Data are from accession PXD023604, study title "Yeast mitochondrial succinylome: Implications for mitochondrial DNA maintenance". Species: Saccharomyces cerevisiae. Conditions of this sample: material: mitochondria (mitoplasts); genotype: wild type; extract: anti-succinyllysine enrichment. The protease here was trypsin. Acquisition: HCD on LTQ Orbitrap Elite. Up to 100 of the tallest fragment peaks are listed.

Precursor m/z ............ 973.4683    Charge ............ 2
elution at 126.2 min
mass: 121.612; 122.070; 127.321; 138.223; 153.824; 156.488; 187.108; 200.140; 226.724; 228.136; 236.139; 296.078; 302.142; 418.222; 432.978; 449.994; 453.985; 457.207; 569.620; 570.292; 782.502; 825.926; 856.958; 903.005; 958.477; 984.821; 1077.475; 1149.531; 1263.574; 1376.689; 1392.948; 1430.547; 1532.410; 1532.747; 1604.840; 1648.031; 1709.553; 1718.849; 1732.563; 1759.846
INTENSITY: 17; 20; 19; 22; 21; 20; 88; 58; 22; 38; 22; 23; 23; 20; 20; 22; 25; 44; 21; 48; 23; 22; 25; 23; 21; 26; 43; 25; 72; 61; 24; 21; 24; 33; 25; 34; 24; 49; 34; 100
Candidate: NINDLLNK[Succinyl]DFYHATPA - 40%; alternatively none of these - 60%
Assignments:
187.108: y2
200.140: a2
228.136: b2
457.207: b4
570.292: b5
1149.531: y9
1263.574: y10
1759.846: b14